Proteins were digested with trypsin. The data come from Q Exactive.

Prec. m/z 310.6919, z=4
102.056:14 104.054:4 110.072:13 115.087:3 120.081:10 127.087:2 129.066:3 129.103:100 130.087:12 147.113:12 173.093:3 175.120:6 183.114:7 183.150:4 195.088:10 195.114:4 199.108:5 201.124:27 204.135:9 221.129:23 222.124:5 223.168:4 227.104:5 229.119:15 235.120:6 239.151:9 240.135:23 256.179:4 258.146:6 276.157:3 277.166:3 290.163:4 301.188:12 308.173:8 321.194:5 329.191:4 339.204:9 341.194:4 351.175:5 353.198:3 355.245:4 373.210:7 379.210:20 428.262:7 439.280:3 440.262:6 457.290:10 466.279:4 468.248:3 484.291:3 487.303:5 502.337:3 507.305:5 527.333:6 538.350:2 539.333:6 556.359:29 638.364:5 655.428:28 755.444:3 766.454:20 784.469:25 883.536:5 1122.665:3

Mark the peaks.
147.113,y1 +K
204.135,y2 +G
301.188,y3 +P
457.290,y4 +R
556.359,y5 +V
655.428,y6 +V
784.469,y7 +E
883.536,y8 +V
229.119,b2 +VE
129.103,y1-H2O
130.087,y1-NH3
439.280,y4-H2O
440.262,y4-NH3
539.333,y5-NH3
766.454,y7-H2O
1122.665,y10-H2O
339.204,b3-H2O
201.124,a2
355.245,internal VVR
484.291,internal EVVR
102.056,imm. E

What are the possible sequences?
VEKVEVVRPGK
Est. probability: 0.99

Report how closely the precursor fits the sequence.
Referenced to the computed m/z of 310.6909, the error is +3.1 ppm.

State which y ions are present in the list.
y1, y2, y3, y4, y5, y6, y7 and y8.